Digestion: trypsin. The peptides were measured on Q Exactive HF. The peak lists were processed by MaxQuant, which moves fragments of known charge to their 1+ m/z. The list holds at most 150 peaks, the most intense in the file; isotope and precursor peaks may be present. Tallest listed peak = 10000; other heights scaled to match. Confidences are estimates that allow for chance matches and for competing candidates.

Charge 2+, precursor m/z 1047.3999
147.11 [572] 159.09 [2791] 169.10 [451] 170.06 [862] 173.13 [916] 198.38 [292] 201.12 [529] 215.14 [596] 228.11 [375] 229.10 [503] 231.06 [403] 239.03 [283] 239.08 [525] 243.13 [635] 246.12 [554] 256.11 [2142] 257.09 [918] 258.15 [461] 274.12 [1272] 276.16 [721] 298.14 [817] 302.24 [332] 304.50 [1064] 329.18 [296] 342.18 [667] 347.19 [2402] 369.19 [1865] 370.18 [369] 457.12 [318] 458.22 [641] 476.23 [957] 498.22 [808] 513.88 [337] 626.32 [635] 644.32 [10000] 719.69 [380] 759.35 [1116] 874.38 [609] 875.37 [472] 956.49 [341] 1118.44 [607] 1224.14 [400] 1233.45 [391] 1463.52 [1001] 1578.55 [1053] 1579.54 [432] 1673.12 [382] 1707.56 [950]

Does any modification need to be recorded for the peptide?
No, none.

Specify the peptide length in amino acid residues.
18 amino acid residues.

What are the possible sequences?
WSLEDDDDDEDDPAEAEK, 99%

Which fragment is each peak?
147.11 = y1; 276.16 = y2; 347.19 = y3; 476.23 = y4; 644.32 = y6; 759.35 = y7; 874.38 = y8; 1118.44 = y10; 1463.52 = y13; 1578.55 = y14; 274.12 = b2; 258.15 = y2-H2O; 329.18 = y3-H2O; 458.22 = y4-H2O; 626.32 = y6-H2O; 256.11 = b2-H2O; 369.19 = b3-H2O; 246.12 = a2; 169.10 = internal PA; 173.13 = internal SL-CO; 201.12 = internal SL; 215.14 = internal LE-CO; 231.06 = internal DD; 243.13 = internal LE; 298.14 = internal PAE; 498.22 = internal PAEAE; 159.09 = immonium W

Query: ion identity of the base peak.
The signal at m/z 644.32 corresponds to y6, namely the last 6 residues (PAEAEK), charge 1+.

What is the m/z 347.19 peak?
m/z: 347.19 | Ion: y3 | Description: the last 3 residues (AEK), charge 1+